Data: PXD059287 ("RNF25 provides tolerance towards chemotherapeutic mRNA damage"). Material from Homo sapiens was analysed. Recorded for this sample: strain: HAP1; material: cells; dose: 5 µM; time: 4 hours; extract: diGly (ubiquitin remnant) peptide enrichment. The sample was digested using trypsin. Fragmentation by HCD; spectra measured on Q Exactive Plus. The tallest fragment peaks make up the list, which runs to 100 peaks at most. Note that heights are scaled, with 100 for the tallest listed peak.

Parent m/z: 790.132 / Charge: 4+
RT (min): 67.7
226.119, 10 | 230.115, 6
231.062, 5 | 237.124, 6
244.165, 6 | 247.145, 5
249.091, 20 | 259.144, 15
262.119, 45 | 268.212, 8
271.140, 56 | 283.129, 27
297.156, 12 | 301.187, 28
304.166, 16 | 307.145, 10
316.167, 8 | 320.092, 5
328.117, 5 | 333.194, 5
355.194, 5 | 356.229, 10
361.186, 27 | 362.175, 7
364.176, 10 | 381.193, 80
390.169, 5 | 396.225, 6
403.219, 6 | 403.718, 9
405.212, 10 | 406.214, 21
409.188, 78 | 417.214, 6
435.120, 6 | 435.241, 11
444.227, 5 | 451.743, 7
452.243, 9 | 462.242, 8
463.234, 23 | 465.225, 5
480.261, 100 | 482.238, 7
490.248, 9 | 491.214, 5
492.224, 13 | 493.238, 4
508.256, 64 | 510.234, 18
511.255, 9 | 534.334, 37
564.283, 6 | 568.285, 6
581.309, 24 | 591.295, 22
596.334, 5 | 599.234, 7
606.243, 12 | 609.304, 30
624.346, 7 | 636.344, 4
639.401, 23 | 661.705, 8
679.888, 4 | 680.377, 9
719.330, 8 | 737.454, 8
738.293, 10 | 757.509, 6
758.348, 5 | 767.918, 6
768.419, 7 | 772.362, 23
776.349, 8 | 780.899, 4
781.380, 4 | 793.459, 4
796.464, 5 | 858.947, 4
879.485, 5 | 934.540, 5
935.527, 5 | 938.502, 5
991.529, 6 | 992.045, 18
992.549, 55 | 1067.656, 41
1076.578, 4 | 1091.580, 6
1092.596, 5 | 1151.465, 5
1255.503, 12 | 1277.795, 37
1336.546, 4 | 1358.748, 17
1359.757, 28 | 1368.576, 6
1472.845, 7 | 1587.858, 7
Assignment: TM[+15.9949]LEDLGM[+15.9949]DDEGDDDPVPLPNVNAAILKK
Confidence: probable
Modified residues: oxidation on M2 and oxidation on M8; Explained intensity: 15%; Protein match: S-phase kinase-associated protein 1 (SKP1, P63208); Residues: 29-57; Precursor neutral mass: 3156.499 Da; Order not fixed by the main ion series: T1-M2, M8-E11, G12-D15, P16-V17, P18-L19, P20-K29
Explained peaks: {"1067.656": "y10+", "534.334": "y10++", "1277.795": "y12+", "639.401": "y12++", "737.454": "y14++", "938.502": "y18++", "249.091": "b2+", "362.175": "b3+", "491.214": "b4+", "606.243": "b5+", "719.330": "b6+", "776.349": "b7+", "758.348": "b7-H2O+"}